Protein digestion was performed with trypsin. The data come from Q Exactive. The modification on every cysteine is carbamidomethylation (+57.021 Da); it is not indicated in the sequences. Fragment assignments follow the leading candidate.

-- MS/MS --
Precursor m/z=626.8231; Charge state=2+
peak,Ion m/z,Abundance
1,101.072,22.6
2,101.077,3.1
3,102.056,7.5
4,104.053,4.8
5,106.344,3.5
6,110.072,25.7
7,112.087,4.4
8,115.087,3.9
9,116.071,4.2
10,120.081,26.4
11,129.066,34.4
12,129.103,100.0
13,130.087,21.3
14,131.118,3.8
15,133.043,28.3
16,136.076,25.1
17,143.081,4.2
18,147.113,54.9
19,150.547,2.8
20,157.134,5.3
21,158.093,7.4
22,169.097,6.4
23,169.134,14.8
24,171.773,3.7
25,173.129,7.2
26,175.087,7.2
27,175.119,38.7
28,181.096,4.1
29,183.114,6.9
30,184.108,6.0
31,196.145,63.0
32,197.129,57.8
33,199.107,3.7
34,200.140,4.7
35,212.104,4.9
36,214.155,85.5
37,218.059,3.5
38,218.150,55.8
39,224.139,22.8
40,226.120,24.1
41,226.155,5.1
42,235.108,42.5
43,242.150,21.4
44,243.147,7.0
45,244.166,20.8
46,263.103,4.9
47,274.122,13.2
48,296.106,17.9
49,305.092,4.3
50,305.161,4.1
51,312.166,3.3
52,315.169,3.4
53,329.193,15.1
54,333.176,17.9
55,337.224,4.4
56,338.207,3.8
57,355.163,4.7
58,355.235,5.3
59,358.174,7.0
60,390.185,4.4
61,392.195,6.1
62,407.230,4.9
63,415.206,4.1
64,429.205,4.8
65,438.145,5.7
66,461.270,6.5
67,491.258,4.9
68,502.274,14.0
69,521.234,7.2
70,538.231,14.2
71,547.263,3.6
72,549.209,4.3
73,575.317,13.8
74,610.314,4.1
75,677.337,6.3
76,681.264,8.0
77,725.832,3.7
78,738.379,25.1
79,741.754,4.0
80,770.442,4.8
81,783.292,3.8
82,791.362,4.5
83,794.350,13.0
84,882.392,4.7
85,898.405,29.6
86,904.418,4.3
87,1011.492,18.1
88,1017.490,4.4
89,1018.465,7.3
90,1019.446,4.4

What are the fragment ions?
129.10 is y1-18, 214.16 is a2, 218.15 is y2, 147.11 is y1, 898.41 is y7, 133.04 is C(cam) immonium, 136.08 is Y immonium, 738.38 is y6, 224.14 is b2-18, 101.07 is a1, 242.15 is b2, 130.09 is y1-17, 1011.49 is y8, 333.18 is y3, 575.32 is y5, 1018.47 is b8-17, 521.23 is internal-YNKD, 358.17 is internal-NKD, 461.27 is y4, 438.15 is internal-CYN, 355.24 is b3, 200.14 is y2-18, 337.22 is b3-18, 1017.49 is b8-18, 338.21 is b3-17, 315.17 is y3-18

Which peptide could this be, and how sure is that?
QILCYNKDAK
Confidence in the match: high

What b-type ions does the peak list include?
b2 and b3.

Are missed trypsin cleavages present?
The missed-cleavage count is 1, with no cut after K7.

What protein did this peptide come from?
Fatty acid synthase subunit alpha (cel-1, V5IMT9), residues 77 to 86.